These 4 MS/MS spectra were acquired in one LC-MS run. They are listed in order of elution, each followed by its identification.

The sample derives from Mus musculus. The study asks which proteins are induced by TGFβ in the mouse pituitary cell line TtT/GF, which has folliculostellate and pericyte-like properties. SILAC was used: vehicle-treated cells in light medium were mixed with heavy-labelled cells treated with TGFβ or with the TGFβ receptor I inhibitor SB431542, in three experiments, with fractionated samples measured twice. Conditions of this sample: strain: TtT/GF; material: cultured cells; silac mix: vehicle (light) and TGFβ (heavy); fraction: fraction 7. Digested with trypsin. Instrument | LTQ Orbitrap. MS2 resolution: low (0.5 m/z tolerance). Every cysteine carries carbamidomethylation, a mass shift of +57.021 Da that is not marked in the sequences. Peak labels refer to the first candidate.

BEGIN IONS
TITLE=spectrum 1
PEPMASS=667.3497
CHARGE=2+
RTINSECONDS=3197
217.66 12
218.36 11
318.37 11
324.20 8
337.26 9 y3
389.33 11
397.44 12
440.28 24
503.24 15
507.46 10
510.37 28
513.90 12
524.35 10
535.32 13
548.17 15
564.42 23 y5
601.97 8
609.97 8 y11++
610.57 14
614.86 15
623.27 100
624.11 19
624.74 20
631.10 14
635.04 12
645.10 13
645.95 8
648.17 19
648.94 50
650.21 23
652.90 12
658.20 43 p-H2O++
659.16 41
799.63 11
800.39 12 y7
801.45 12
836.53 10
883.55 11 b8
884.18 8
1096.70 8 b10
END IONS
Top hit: DVDGFHVINVGR(+6)
Estimated probability: 99%
Lower-ranked matches: n/a
Modified residues: a heavy SILAC label on R12
Precursor error: -2.5 ppm
Protein's organism: Mus musculus

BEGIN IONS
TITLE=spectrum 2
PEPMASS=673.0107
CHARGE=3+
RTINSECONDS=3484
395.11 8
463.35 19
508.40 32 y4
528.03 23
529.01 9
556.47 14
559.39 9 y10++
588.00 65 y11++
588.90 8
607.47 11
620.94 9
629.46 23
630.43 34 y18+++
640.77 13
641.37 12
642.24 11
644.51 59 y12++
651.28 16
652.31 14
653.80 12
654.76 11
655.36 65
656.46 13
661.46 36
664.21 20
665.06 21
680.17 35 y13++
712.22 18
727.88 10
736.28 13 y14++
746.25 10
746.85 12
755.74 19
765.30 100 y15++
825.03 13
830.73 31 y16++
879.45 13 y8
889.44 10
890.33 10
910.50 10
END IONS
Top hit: EDLMGLAIGTHGSNIQQAR(+6)
Estimated probability: 99%
Lower-ranked matches: n/a
Modified residues: a heavy SILAC label on R19
Precursor error: -2.5 ppm
Protein's organism: Mus musculus

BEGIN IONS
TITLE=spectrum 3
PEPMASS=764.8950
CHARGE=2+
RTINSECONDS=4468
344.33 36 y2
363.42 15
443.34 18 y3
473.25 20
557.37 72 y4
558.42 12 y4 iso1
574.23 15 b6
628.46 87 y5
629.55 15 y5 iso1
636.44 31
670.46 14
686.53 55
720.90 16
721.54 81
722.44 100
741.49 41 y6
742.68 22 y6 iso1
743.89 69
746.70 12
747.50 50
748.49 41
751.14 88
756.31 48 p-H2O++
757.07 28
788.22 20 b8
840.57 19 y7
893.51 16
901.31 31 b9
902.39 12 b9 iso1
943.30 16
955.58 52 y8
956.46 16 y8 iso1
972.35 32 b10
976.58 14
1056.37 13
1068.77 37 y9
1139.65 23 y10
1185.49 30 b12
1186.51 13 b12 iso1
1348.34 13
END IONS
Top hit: CSAAALDVLANVYR(+6)
Estimated probability: 99%
Lower-ranked matches: n/a
Modified residues: a heavy SILAC label on R14
Precursor error: -3.7 ppm
Protein's organism: Mus musculus

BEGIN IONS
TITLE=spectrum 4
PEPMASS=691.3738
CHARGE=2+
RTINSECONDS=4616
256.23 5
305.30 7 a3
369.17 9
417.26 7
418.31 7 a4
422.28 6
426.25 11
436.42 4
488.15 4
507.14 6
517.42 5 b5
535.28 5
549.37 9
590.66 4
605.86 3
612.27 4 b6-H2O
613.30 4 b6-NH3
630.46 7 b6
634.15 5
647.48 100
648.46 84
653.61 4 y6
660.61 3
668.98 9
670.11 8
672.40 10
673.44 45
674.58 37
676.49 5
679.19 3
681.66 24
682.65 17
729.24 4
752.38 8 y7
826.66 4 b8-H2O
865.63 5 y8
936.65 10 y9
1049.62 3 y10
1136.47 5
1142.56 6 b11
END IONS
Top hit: NSMIALVDNLASK(+6)
Estimated probability: 90%
Lower-ranked matches: n/a
Modified residues: a heavy SILAC label on K13
Precursor error: -3.5 ppm
Protein's organism: Mus musculus